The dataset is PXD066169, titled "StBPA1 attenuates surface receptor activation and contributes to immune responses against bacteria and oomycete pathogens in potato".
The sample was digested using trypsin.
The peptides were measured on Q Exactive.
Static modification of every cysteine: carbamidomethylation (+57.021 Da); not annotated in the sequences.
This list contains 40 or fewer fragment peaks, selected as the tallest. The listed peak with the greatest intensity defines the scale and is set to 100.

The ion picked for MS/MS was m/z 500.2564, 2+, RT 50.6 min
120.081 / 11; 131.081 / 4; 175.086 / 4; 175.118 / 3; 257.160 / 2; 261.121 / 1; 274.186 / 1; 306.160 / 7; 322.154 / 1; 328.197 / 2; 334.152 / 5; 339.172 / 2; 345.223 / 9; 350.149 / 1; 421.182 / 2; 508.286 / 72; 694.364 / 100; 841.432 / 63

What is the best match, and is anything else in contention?
SAFWYAVR
Match confidence: very strong, 99%

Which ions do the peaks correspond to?
y1 = 175.118, y2 = 274.186, y3 = 345.223, y4 = 508.286, y5 = 694.364, y6 = 841.432, y2-NH3 = 257.160, y3-NH3 = 328.197, y5-NH3++ = 339.172, a2 = 131.081, internal FW-CO = 306.160, internal WY-CO = 322.154, internal FW = 334.152, internal WY = 350.149, internal WYA = 421.182, imm F = 120.081

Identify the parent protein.
Maltose/maltodextrin-binding periplasmic protein (malE, P0AEX9, Escherichia coli), residues 363 to 370.